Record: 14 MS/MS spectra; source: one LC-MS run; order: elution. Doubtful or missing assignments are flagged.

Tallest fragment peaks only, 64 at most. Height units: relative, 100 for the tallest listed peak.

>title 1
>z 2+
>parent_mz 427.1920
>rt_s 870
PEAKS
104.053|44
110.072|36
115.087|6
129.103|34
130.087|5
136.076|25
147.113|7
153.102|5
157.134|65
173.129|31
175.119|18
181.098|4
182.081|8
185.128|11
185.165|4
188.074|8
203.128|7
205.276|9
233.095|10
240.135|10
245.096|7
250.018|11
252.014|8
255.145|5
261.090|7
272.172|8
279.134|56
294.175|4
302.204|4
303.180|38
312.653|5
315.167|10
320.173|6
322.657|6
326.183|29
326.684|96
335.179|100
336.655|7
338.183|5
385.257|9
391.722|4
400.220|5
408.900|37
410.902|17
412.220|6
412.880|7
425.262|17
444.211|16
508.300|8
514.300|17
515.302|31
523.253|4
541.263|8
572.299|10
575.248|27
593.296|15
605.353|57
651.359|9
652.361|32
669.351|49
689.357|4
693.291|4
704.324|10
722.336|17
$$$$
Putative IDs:
  MEKGEPY, 0.85
Modifications: none; Calculated monoisotopic mass: 852.3688 Da; Precursor mass error: +0.8 ppm; Share of listed intensity explained: 19%; Bond coverage: 4 of 6; Source protein: SWI/SNF-related matrix-associated actin-dependent regulator of chromatin subfamily E member 1 (SMARCE1, Q969G3); Neutral mass: 852.369 Da; Cleavage: one end was not made by the enzyme
Explained peaks:
y2 279.134
immonium M 104.053
b5 575.248
immonium Y 136.076
y6 722.336
y5 593.296
a2 233.095
y6-H2O 704.324
y1 182.081
b6++ 336.655
b2 261.090

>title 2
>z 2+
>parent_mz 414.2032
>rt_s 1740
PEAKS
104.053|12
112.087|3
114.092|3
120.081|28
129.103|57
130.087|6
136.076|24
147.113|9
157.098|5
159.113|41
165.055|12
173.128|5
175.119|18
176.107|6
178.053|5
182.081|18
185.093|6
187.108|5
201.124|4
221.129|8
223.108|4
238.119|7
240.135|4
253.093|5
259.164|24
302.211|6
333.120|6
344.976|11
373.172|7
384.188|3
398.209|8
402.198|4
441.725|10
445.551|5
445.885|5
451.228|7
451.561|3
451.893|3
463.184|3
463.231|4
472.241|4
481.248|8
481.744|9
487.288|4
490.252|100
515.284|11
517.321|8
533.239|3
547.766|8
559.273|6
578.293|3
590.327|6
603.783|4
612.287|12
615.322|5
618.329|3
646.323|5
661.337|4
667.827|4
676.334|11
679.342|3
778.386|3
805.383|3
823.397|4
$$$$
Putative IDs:
  KGTDIMY, 0.35
Neutral mass: 826.392 Da
Explained peaks:
immonium Y 136.076
y1 182.081
immonium M 104.053
b5 515.284
b6 646.323
b4 402.198
a5 487.288
a6 618.329
b4-H2O 384.188

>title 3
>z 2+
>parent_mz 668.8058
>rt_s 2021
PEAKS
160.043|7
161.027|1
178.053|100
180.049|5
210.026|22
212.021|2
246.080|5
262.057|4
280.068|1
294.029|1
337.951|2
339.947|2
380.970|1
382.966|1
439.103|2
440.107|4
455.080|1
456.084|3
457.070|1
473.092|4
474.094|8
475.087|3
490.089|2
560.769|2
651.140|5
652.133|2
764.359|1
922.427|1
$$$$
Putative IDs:
  DTPTSAGPN[Deamidated]SFNK, 0.25
  DTPTSAGPNSFN[Deamidated]K, 0.20
The fragments leave the site open.
Neutral mass: 1335.597 Da
Explained peaks for the leading candidate:
y11++ 560.769
y9 922.427
y7 764.359

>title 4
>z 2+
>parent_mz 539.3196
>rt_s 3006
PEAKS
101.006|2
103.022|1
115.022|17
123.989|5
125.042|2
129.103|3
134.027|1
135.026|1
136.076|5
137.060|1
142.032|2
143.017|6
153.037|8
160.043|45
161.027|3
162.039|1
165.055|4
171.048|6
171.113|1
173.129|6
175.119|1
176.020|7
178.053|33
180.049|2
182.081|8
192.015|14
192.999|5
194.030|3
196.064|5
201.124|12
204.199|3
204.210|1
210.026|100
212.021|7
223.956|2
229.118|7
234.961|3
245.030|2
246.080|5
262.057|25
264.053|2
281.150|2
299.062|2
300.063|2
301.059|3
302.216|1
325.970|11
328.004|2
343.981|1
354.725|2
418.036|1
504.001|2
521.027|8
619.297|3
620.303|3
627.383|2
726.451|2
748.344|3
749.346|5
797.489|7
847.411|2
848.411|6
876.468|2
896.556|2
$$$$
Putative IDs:
  KLGVQTVAVY, 0.65
Neutral mass: 1076.625 Da
Explained peaks:
y1 182.081
b8 797.489
immonium Y 136.076
b7 726.451
b6 627.383
y2 281.150
b7-H2O++ 354.725
b9 896.556

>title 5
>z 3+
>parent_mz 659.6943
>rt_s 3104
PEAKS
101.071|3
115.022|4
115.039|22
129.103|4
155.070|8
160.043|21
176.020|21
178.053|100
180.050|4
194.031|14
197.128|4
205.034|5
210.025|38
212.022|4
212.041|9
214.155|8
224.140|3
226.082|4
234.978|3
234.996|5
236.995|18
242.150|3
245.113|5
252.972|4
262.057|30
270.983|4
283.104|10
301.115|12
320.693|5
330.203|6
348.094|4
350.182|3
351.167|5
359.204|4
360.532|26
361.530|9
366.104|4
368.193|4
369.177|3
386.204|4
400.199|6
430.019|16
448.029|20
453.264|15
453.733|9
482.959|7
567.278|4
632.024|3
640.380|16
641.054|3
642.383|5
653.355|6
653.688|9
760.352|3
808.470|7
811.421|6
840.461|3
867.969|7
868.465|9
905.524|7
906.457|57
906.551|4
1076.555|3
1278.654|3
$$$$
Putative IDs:
  QLLSQKPM[Oxidation]EPPAPAIPSR with an M+1 precursor, 0.85
Modifications: oxidation on M8; Calculated monoisotopic mass: 1975.0561 Da; Share of listed intensity explained: 16%; Bond coverage: 7 of 17; Source protein: Transcriptional-regulating factor 1 (TRERF1, Q96PN7); Neutral mass: 1976.061 Da (M+1 peak)
Explained peaks:
y6 640.380
y9++ 453.264
y16++ isotope 868.465
precursor-NH3+++ 653.688
a2 214.155
y9 905.524
y8 808.470
y16++ 867.969
y15++ 811.421
precursor-H2O+++ 653.355
y6++ 320.693
y3 359.204
b2-H2O 224.140
b2 242.150
y12 1278.654
a1 101.071

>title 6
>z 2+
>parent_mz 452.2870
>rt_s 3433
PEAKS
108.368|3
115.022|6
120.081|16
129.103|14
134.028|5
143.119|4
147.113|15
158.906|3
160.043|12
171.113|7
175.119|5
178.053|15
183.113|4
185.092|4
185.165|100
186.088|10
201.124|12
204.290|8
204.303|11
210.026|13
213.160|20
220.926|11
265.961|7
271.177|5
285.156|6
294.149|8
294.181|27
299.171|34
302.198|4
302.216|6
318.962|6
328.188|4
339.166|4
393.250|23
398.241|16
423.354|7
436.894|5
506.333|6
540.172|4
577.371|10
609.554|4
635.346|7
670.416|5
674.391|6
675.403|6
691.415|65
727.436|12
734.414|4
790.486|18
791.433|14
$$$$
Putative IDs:
  LVNAIVFK, 0.99
Modifications: none; Calculated monoisotopic mass: 902.5589 Da; Precursor mass error: +0.6 ppm; Share of listed intensity explained: 62%; Bond coverage: 7 of 7; Source protein: Ovalbumin (SERPINB14, P01012); Neutral mass: 902.559 Da; Cleavage: one end was not made by the enzyme
Explained peaks:
a2 185.165
y6 691.415
NAI internal 299.171
y2 294.181
y3 393.250
b2 213.160
y7 790.486
immonium F 120.081
b4 398.241
y1 147.113
y1-H2O 129.103
NA internal 186.088
y5 577.371
VNA internal 285.156
y4 506.333
y6-NH3 674.391

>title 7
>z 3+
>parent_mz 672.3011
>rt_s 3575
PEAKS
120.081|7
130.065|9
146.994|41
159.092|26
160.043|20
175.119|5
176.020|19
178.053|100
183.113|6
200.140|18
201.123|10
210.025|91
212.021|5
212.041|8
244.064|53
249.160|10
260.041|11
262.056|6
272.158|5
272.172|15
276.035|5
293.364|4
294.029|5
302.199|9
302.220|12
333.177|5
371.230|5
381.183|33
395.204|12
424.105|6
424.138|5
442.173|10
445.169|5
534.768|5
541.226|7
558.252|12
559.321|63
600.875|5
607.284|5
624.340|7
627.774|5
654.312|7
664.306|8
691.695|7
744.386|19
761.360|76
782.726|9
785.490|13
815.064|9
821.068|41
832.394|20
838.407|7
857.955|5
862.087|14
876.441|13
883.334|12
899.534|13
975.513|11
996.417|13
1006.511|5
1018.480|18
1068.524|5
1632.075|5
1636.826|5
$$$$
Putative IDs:
  ESHSGGPC[Carbamidomethyl]ALWAPGPDGYR with an M+1 precursor, 0.90
Modifications: carbamidomethylation on C8; Calculated monoisotopic mass: 2012.8799 Da; Share of listed intensity explained: 23%; Bond coverage: 8 of 18; Source protein: Zinc finger protein 516 (ZNF516, Q92618); Neutral mass: 2013.881 Da (M+1 peak)
Explained peaks:
y7 761.360
y7++ 381.183
immonium W 159.092
y8 832.394
y9 1018.480
b10 996.417
y3 395.204
b9 883.334
b9++ 442.173
y6 664.306
y5 607.284
y1 175.119

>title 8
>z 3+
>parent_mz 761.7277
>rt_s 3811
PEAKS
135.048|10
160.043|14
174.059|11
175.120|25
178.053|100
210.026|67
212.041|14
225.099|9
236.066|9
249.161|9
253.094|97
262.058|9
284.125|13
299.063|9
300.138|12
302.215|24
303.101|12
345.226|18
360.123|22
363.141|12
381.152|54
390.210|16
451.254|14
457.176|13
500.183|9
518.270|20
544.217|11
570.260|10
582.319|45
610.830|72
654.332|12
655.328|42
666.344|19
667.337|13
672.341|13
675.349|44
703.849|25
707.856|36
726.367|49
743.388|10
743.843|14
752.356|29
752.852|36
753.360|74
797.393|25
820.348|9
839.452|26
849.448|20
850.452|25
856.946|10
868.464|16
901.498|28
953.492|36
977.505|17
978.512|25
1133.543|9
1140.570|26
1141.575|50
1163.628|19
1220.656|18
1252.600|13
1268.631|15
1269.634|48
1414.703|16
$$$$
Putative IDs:
  MPALSATPVPADETPETGLKEK with an M+1 precursor, 0.60
Neutral mass: 2282.161 Da (M+1 peak)
Explained peaks:
y13++ 707.856
y8 901.498
b9-H2O 850.452
b9 868.464
y13 1414.703
y8++ 451.254
b7 672.341
b3 300.138
b7-H2O 654.332

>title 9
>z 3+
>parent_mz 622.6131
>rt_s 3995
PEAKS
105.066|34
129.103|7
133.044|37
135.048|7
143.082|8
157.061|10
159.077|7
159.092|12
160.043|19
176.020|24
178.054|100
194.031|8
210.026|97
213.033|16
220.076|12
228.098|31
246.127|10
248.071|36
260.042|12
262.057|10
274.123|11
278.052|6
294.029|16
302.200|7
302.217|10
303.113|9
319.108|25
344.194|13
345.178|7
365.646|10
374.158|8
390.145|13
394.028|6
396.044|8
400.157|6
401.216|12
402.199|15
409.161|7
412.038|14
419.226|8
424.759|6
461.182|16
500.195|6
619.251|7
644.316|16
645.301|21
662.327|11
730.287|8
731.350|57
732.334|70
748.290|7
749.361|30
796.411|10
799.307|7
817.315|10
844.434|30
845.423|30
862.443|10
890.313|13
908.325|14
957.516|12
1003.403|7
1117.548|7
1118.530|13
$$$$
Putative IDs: no peptide assigned
Neutral mass: 1864.817 Da

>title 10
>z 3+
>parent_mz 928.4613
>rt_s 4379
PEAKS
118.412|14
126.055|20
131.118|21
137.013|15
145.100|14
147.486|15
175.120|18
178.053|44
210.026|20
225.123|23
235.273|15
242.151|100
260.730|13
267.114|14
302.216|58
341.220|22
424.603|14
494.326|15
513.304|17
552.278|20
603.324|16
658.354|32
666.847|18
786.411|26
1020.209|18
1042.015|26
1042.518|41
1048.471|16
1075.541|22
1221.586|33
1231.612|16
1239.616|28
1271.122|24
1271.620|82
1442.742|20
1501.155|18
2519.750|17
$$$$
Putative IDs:
  IQVNNMAQVLHTQSAVM[Oxidation]DGAPDSALR with an M+1 precursor, 0.90
Modifications: oxidation on M17; Calculated monoisotopic mass: 2781.3538 Da; Share of listed intensity explained: 53%; Bond coverage: 7 of 25; Source protein: Transcriptional-regulating factor 1 (TRERF1, Q96PN7); Neutral mass: 2782.362 Da (M+1 peak)
Explained peaks:
b2 242.151
y24++ isotope 1271.620
y20++ isotope 1042.518
y23++ 1221.586
y6 658.354
y20++ 1042.015
y8 786.411
y24++ 1271.122
b2-NH3 225.123
b3 341.220
b5-NH3 552.278
y1 175.120
b12-NH3++ 666.847
b11-NH3 1231.612
y10 1048.471

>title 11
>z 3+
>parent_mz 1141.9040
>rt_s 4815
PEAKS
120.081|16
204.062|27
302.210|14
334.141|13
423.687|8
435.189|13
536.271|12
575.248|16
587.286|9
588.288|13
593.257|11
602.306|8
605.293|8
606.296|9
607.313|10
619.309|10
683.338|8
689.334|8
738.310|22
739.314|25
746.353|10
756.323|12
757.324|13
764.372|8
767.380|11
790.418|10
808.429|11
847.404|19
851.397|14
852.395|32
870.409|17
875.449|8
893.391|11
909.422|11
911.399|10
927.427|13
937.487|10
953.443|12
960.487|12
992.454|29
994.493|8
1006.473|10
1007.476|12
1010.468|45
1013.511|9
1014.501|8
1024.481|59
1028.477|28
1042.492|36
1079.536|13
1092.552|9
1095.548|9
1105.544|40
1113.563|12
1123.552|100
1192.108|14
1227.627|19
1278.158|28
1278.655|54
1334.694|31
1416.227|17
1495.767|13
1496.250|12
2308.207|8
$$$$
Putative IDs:
  GEFTGTYITAVTATSNEIKESPLHGTQNTIN[Deamidated]K, 0.25
  GEFTGTYITAVTATSN[Deamidated]EIKESPLHGTQNTINK, 0.20
  GEFTGTYITAVTATSNEIKESPLHGTQN[Deamidated]TINK, 0.15
  GEFTGTYITAVTATSNEIKESPLHGTQ[Deamidated]NTINK, 0.15
The fragments leave the site open.
Neutral mass: 3422.690 Da
Explained peaks for the leading candidate:
y24++ isotope 1278.655
y25++ 1334.694
y24++ 1278.158
b7-H2O 738.310
y23++ 1227.627
y26++ 1416.227
b6-H2O 575.248
immonium F 120.081
b8-H2O 851.397
y22++ 1192.108
b4 435.189
b3 334.141
b7 756.323
b6 593.257
y9 1013.511

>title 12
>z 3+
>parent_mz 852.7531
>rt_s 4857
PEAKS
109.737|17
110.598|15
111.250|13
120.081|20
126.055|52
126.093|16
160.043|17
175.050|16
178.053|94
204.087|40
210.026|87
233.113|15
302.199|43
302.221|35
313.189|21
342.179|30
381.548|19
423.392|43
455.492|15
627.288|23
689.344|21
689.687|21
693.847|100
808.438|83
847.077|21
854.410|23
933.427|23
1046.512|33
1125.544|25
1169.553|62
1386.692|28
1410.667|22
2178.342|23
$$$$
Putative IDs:
  GDGFIHNLSLDPSGVLDDKNGEQK with an M+1 precursor, 0.90
Modifications: none; Calculated monoisotopic mass: 2554.2300 Da; Share of listed intensity explained: 30%; Bond coverage: 6 of 23; Source protein: Probable helicase senataxin (SETX, Q7Z333); Neutral mass: 2555.237 Da (M+1 peak)
Explained peaks:
y13++ 693.847
b11 1169.553
y9 1046.512
y13 1386.692
b6 627.288
y8 933.427
b8 854.410
b14 1410.667
immonium F 120.081

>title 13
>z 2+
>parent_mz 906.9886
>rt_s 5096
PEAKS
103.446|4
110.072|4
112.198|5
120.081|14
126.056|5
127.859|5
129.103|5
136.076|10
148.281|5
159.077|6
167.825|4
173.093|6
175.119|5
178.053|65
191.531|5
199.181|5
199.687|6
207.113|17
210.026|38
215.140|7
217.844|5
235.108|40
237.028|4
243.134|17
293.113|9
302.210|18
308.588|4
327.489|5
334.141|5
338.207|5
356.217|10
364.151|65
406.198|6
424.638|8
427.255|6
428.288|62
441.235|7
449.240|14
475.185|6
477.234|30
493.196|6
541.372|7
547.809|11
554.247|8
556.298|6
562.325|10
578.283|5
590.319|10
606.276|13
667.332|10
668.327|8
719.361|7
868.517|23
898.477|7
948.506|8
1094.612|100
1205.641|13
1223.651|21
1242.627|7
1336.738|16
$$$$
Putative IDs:
  AYEILEPEPTEIPALK, 0.99
Modifications: none; Calculated monoisotopic mass: 1811.9557 Da; Precursor mass error: +3.8 ppm; Share of listed intensity explained: 65%; Bond coverage: 8 of 15; Source protein: General transcription factor IIE subunit 1 (GTF2E1, P29083); Neutral mass: 1811.963 Da; Cleavage: one end was not made by the enzyme
Explained peaks:
y10 1094.612
b3 364.151
y4 428.288
b2 235.108
b4 477.234
y8 868.517
y11 1223.651
EI internal 243.134
a2 207.113
y12 1336.738
a4 449.240
y11-H2O 1205.641
y10++ 547.809
EIL internal 356.217
PEPTEI internal 667.332
immonium Y 136.076
a5 562.325
b5 590.319
YE internal 293.113
PEPTE internal 554.247
PTEI internal 441.235
b6 719.361
y5 541.372
EI-CO internal 215.140
precursor-NH3++ 898.477
YEI internal 406.198
EIL-H2O internal 338.207
y1-H2O 129.103

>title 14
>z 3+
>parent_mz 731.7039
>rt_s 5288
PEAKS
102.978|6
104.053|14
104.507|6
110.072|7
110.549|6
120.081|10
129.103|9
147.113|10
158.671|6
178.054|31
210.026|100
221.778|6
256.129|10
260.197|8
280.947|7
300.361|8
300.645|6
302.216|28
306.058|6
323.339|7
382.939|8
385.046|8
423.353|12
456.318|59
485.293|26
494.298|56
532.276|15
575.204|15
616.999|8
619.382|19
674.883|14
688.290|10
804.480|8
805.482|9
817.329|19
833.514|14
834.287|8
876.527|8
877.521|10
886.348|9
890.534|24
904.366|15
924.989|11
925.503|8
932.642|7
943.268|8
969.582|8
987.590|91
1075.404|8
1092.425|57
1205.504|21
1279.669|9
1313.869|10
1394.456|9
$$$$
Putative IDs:
  C[Carbamidomethyl]HNYLESMGLPGTLYPVIK with an M+1 precursor, 0.99
Modifications: carbamidomethylation on C1; Calculated monoisotopic mass: 2191.0806 Da; Share of listed intensity explained: 57%; Bond coverage: 12 of 18; Source protein: DNA-binding protein Ikaros (IKZF1, Q13422); Neutral mass: 2192.090 Da (M+1 peak)
Explained peaks:
y9 987.590
y4 456.318
b9 1092.425
y9++ 494.298
y9-H2O++ 485.293
y8 890.534
b10 1205.504
b6 817.329
y5 619.382
PGTLY internal 532.276
b7 904.366
b4 575.204
y7 833.514
immonium M 104.053
PGT internal 256.129
b5 688.290
y1 147.113
b7-H2O 886.348
y1-H2O 129.103
b9-NH3 1075.404
y9-H2O 969.582
y2 260.197
immonium H 110.072

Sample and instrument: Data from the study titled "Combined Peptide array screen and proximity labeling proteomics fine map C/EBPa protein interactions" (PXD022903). Species: Homo sapiens. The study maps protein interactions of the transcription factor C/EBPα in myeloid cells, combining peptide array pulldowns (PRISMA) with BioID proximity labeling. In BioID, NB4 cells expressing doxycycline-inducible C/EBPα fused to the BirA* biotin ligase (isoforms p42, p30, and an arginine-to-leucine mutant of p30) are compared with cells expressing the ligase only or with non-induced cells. NB4 cells grown with 1 mM biotin and doxycycline for 24 h, RIPA lysis, neutravidin-agarose pulldown, LysC/trypsin digestion, C18 stage tips; Easy-nLC1200, 2 h C18 gradient, Q Exactive HF-X, DDA top20, label-free quantification. Sample conditions: strain: NB4; material: cells; extract: neutravidin pulldown of biotinylated proteins; method: BioID, label-free DDA, Q Exactive HF-X. The enzyme used for digestion was trypsin. Fragmentation was carried out by HCD.